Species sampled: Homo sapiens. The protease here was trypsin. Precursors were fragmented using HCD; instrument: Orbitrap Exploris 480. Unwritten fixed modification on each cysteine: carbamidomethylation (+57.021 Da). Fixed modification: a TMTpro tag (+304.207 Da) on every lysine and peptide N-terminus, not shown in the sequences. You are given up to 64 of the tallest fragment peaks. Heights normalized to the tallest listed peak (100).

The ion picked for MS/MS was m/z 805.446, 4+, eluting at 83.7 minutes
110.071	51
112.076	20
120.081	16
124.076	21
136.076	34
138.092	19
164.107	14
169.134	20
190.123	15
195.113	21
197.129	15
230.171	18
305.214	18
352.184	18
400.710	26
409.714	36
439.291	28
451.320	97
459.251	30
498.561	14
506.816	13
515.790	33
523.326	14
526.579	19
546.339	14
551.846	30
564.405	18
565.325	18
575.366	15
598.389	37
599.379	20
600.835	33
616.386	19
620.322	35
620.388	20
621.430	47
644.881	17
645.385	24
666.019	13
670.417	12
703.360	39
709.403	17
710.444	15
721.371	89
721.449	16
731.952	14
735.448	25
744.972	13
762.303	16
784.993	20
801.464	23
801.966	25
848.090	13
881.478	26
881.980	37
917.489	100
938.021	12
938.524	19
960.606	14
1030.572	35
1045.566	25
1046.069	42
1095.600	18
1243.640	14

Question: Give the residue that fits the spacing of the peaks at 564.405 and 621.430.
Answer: gap=57.025; residue=glycine (G); residue mass=57.021

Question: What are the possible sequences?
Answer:
1. GEETPVIVGSALCALEGRDPELGLK [confident]

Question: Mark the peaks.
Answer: 917.489: b6, 451.320: y1, 721.371: b4, 621.430: y3, 1046.069: y17(2+) iso1, 703.360: b4-H2O, 881.980: y13(2+) iso1, 620.322: b3, 1030.572: b7, 881.478: y13(2+), 1045.566: y17(2+), 801.966: y12(2+) iso1, 645.385: y9(2+) iso1, 801.464: y12(2+), 938.524: y14(2+) iso1, 564.405: y2, 305.214: whole tag, 709.403: y10(2+), 644.881: y9(2+), 960.606: y6, 938.021: y14(2+)

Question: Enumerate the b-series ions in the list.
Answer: b3, b4, b6 and b7.

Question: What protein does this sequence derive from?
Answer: Elongation factor Tu, mitochondrial (TUFM, P49411), residues 213 to 237.

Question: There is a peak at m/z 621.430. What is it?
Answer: Peak at m/z 621.430, assigned y3: the last 3 residues (GLK), charge 1+.

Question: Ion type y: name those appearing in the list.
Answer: y1, y2, y3, y6, y9, y10, y12, y13, y14 and y17.